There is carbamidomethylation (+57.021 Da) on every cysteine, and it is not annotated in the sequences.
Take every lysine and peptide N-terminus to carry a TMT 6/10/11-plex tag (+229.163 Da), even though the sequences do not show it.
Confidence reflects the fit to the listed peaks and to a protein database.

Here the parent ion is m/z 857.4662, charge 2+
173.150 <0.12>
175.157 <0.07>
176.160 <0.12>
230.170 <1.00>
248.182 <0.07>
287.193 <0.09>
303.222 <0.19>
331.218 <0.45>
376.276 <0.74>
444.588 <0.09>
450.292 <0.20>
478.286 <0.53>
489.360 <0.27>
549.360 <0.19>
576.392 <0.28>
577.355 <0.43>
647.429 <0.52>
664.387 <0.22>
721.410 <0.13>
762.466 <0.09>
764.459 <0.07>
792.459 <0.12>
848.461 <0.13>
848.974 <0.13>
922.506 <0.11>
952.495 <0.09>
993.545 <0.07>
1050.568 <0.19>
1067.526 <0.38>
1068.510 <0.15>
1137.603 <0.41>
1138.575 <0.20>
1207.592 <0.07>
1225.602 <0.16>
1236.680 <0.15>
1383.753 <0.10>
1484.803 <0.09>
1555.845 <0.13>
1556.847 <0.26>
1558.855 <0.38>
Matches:
1. TFVSGACDASIK	confident, 99%
Chemical formula: C69[13C]8H126N16[15N]2O23S
Calculated monoisotopic mass: 1712.9173 Da
Precursor error: +0.3 ppm
Matched intensity: 57%
Order taken from the database: A6-D8
Fragment matches:
230.170: whole tag
303.222: a1
331.218: b1
376.276: y1
450.292: a2
478.286: b2
489.360: y2
549.360: a3
576.392: y3
577.355: b3
647.429: y4
664.387: b4
721.410: b5
848.461: p-H2O^2+

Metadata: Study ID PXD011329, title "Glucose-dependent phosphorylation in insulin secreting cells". Organism(s): Rattus norvegicus. Experimental condition: strain: INS-1E; material: cell lysate; medium: Krebs-Ringer bicarbonate HEPES buffer; multiplexed conditions: high glucose 16.7 mM and low glucose 2.5 mM at 5, 30 and 60 min. Digestion of the proteins employed trypsin. The mass spectrometer used for acquisition was LTQ Orbitrap Elite.